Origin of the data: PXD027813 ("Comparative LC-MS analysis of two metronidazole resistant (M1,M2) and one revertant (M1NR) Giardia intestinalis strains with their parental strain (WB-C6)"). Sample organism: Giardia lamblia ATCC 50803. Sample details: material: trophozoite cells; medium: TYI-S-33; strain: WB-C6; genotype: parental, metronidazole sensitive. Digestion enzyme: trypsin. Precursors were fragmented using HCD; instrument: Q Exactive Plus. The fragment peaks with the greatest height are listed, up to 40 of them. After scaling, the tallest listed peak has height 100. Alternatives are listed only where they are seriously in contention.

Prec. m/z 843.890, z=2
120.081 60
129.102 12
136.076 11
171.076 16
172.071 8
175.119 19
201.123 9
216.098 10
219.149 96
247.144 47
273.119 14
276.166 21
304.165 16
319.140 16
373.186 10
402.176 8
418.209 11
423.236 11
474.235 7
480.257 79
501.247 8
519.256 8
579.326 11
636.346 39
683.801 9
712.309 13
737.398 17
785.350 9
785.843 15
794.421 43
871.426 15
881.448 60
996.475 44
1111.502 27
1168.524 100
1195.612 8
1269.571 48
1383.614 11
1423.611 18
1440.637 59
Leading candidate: VFGNTGDDSGTGVGFTR
How sure: near certain, 99%
Mods: none | Molecular formula: C71H107N21O27 | Calculated mass: 1685.7645 Da | Cleavages seen: 15 of 16 | Measured neutral mass: 1685.765 Da | Peptide ends: one end was not made by the enzyme | Order taken from the database: V1-F2
Matched peaks: imm. F at 120.081; int. GN at 172.071; y1 at 175.119; int. NT at 216.098; a2 at 219.149; b2 at 247.144; int. GNT at 273.119; y2 at 276.166; b3 at 304.165; int. FGN at 319.140; b4 at 418.209; y3 at 423.236; y4 at 480.257; b5-H2O at 501.247; b5 at 519.256; y5 at 579.326; y6 at 636.346; y14-NH3++ at 683.801; y15-NH3++ at 712.309; y7 at 737.398; y16-H2O++ at 785.350; y16-NH3++ at 785.843; y8 at 794.421; y9 at 881.448; y10 at 996.475; y11 at 1111.502; y12 at 1168.524; y13 at 1269.571; y14 at 1383.614; y15-NH3 at 1423.611; y15 at 1440.637